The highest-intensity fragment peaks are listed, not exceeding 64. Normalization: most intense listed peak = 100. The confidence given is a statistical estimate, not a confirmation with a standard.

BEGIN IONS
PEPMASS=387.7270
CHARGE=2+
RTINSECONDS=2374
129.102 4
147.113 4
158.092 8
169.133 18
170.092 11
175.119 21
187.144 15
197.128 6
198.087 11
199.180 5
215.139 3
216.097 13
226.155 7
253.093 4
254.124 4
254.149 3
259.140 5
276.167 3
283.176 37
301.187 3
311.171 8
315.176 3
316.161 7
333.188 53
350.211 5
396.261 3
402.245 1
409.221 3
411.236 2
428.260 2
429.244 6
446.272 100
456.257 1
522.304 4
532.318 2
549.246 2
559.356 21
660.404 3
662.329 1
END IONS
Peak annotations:
- 446.27: y(4)
- 333.19: y(3)
- 175.12: y(1)
- 559.36: y(5)
- 187.14: int TI-CO
- 216.10: b(3)
- 198.09: b(3)-H2O
- 158.09: y(1)-NH3
- 311.17: b(4)-H2O
- 316.16: y(3)-NH3
- 197.13: int TI-H2O
- 429.24: y(4)-NH3
- 259.14: y(2)-NH3
- 350.21: y(7)-H2O 2+
- 215.14: int TI
- 276.17: y(2)
- 315.18: y(3)-H2O
- 660.40: y(6)
- 428.26: y(4)-H2O
Likeliest peptide: GGTILGTR
Probability: 99%
Mods: none; Formula: C32H59N11O11; Matched intensity: 71%; Precursor neutral mass: 773.439 Da

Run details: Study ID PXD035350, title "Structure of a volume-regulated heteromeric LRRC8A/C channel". The study's record names Homo sapiens and Mus musculus. Affinity-purified LRRC8A/C volume-regulated anion channel complexes from HEK293 cells (endogenous or overexpressed) were analysed by targeted mass spectrometry. Heavy-labelled reference peptides were used to determine the absolute ratio of LRRC8A to LRRC8C subunits. Affinity-purified complexes digested with iST kit, heavy peptides spiked in; nanoUPLC C18 column, 60 min gradient, Orbitrap Exploris 480 in PRM mode and DDA. The sample was digested using trypsin. Run on Orbitrap Exploris 480.